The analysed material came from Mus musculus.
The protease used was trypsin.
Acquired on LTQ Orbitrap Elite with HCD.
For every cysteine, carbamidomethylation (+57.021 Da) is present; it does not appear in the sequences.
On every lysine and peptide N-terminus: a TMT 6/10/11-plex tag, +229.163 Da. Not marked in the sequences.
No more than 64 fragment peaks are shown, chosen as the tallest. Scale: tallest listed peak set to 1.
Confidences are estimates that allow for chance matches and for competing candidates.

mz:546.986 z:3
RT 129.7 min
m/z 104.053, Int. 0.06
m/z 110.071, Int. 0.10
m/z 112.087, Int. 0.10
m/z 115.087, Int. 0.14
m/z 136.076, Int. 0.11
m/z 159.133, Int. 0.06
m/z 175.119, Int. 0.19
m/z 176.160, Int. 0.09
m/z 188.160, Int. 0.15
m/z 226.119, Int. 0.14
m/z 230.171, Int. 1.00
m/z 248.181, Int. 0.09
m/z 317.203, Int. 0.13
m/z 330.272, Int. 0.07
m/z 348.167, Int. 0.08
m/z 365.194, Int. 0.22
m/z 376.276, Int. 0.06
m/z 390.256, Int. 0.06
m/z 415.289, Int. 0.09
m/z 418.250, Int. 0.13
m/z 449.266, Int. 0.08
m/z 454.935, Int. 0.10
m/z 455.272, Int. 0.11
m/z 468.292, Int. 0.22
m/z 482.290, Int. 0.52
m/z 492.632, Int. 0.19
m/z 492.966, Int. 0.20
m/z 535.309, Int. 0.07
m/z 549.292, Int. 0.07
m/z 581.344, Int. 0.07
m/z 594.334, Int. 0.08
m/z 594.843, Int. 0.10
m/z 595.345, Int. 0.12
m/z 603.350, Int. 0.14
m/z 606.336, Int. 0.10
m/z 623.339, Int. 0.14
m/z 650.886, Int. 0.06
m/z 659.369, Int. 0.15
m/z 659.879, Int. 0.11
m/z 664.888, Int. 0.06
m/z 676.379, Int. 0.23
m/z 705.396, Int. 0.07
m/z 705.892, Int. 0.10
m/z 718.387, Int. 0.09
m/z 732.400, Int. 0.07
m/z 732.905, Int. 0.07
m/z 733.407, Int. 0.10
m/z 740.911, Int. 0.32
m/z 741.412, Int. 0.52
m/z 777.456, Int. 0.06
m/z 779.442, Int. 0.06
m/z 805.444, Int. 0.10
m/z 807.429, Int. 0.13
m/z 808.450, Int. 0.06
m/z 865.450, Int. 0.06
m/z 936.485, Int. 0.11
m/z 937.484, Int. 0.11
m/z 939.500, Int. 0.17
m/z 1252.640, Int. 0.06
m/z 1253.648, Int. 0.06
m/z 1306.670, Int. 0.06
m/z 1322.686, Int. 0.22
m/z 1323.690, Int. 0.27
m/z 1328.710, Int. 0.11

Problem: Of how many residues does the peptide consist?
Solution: Its length is 10 residues.

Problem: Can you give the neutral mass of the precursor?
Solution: The expression (m/z − 1.00728) × 3 evaluates to 1637.936 Da.

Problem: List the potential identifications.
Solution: STMGKPQRLY (fairly high)

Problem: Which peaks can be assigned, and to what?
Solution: M immonium = 104.053, R-NH3 immonium = 112.087, Y immonium = 136.076, whole tag = 230.171, b1 = 317.203, a2 = 390.256, b2 = 418.250, b5++ = 482.290, b3 = 549.292, b7++ = 594.843, b7++ isotope = 595.345, y5 = 676.379

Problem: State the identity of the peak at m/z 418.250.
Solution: mz=418.250; ion=b2; description=the first 2 residues (ST), charge 1+

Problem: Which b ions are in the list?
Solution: b1, b2, b3, b5 and b7.

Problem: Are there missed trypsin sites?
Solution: It contains 1, located after R8.